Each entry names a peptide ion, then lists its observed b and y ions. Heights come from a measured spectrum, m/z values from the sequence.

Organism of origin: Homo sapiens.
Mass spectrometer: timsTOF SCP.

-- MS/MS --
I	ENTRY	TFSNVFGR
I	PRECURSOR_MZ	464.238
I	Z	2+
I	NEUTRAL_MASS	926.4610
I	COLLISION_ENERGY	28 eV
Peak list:
336.155 (39) = b(3)
379.209 (41) = y(3)
478.277 (20) = y(4)
549.267 (30) = b(5)
592.320 (60) = y(5)
679.352 (100) = y(6)
826.421 (20) = y(7)

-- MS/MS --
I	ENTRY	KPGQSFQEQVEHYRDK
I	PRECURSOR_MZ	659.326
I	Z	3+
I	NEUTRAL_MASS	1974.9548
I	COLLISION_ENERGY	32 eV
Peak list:
359.685 (100) = y(5)^2
418.241 (28) = y(3)
424.206 (94) = y(6)^2
581.304 (72) = y(4)
645.336 (60) = b(6)
718.363 (54) = y(5)
783.371 (58) = y(12)^2
847.400 (40) = y(13)^2
847.406 (71) = y(6)
875.911 (68) = y(14)^2
902.437 (64) = b(8)
915.432 (71) = b(15)^2
924.437 (76) = y(15)^2
946.474 (51) = y(7)
1030.495 (7) = b(9)

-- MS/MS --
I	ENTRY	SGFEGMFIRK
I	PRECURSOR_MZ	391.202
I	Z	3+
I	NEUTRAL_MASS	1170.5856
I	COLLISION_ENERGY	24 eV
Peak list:
376.218 (100) = y(6)^2
416.298 (48) = y(3)
563.366 (63) = y(4)
694.407 (49) = y(5)
751.428 (33) = y(6)
880.471 (70) = y(7)

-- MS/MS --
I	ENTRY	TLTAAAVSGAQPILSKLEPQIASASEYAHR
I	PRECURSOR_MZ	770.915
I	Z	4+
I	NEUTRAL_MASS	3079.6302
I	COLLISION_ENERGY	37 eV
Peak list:
215.139 (67) = b(2)
316.187 (49) = b(3)
338.164 (37) = y(5)^2
383.215 (41) = y(3)
387.224 (61) = b(4)
417.199 (61) = y(7)^2
458.261 (76) = b(5)
460.715 (61) = y(8)^2
529.298 (57) = b(6)
546.278 (20) = y(4)
665.331 (100) = y(12)^2
675.321 (35) = y(5)
762.353 (55) = y(6)
833.390 (5) = y(7)
843.457 (47) = b(10)
876.499 (71) = b(18)^2
893.958 (52) = y(16)^2
920.422 (13) = y(8)
950.500 (63) = y(17)^2
991.459 (24) = y(9)
1007.042 (68) = y(18)^2
1055.568 (33) = y(19)^2
1104.543 (24) = y(10)
1119.598 (5) = y(20)^2
1155.116 (51) = y(21)^2
1183.627 (61) = y(22)^2
1227.143 (42) = y(23)^2
1276.677 (58) = y(24)^2
1329.655 (26) = y(12)
1349.719 (60) = b(27)^2